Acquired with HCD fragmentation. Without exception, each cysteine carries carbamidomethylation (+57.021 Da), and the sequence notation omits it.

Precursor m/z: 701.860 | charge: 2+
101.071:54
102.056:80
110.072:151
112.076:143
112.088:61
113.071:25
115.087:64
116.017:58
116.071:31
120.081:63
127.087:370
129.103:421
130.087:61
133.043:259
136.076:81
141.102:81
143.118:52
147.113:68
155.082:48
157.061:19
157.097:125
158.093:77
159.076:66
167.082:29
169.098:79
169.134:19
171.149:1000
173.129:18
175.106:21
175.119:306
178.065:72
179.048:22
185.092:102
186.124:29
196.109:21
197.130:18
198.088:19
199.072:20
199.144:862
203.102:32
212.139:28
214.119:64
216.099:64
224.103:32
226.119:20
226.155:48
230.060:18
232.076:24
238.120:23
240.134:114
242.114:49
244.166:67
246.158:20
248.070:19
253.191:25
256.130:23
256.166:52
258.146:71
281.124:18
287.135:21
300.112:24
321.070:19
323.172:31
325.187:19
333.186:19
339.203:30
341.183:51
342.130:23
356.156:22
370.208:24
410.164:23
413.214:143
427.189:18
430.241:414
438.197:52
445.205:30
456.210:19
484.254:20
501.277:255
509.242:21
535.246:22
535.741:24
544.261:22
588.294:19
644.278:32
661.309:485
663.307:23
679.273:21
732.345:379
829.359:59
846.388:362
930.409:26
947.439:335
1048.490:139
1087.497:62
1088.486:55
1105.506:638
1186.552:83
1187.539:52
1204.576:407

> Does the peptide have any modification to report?
No reportable modification.

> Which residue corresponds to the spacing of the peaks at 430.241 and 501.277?
A residue mass of 71.037, that of alanine (A), matches the observed gap of 71.036.

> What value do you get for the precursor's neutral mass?
Take the m/z, subtract 1.00728, multiply what remains by 2, and you get 1401.705 Da.

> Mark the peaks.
{"y1": 175.12, "y2": 246.16, "y3": 333.19, "y4": 430.24, "y5": 501.28, "y6": 661.31, "y7": 732.35, "y8": 846.39, "y9": 947.44, "y10": 1048.49, "y11": 1105.51, "y12": 1204.58, "b2": 199.14, "y1-NH3": 158.09, "y4-NH3": 413.21, "y5-NH3": 484.25, "y6-NH3": 644.28, "y8-NH3": 829.36, "y9-NH3": 930.41, "y11-H2O": 1087.50, "y11-NH3": 1088.49, "y12-H2O": 1186.55, "y12-NH3": 1187.54, "a2": 171.15, "int(VG-CO)": 129.10, "int(AP-CO)": 141.10, "int(VG)": 157.10, "int(GT)": 159.08, "int(PS-H2O)": 167.08, "int(AP)": 169.10, "int(TT-CO)": 175.11, "int(PS)": 185.09, "int(TN-H2O)": 198.09, "int(TT)": 203.10, "int(TN)": 216.10, "int(AC)": 232.08, "int(APS-H2O)": 238.12, "int(VGT-H2O)": 240.13, "int(APS)": 256.13, "int(VVG)": 256.17, "int(VGT)": 258.15, "int(TNA)": 287.14, "imm R-NH3": 112.09, "imm C(cam)": 133.04}

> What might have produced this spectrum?
VVVGTTNACAPSAR
Certainty: 99%

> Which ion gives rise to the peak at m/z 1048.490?
m/z 1048.490 is identified as y10, representing the last 10 residues (TTNACAPSAR), charge 1+.